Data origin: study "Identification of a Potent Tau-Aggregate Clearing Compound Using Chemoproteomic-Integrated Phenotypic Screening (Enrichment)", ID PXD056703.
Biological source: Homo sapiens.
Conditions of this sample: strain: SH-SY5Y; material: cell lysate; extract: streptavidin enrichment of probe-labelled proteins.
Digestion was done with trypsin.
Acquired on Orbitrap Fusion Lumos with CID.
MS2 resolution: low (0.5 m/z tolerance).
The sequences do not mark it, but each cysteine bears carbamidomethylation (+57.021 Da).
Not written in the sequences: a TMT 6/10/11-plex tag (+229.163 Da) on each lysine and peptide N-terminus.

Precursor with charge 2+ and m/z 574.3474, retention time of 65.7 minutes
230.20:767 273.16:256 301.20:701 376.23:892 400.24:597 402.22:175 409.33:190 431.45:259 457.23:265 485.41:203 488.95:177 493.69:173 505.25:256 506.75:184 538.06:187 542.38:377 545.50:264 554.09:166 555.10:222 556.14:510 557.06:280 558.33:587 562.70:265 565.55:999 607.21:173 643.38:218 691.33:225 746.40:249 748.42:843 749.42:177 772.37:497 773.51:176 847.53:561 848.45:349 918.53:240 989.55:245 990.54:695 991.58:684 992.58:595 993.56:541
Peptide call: unknown
Observed mass: 1146.680 Da